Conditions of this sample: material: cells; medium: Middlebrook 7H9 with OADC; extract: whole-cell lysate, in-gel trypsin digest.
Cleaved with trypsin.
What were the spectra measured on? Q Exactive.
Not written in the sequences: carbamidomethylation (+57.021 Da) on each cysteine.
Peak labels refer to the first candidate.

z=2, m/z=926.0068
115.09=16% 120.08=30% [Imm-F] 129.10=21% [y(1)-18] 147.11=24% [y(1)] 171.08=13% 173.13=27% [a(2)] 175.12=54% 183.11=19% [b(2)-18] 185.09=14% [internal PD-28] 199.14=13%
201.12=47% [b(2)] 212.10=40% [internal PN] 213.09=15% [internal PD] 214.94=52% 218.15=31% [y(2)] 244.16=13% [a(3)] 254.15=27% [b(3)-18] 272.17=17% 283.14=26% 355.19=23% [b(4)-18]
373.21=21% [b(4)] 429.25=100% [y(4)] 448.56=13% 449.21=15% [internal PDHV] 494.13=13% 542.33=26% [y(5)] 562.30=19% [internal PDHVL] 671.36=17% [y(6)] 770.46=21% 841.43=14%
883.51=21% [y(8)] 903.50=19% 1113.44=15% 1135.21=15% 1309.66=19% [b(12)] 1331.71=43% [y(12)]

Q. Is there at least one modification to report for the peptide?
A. No, there is none to report.

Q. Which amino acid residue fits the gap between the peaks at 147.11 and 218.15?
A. The separation is 71.04, consistent with alanine (A) at residue mass 71.04.

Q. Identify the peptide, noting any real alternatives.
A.
1) LSATFPDHVLVELPNAK, 99%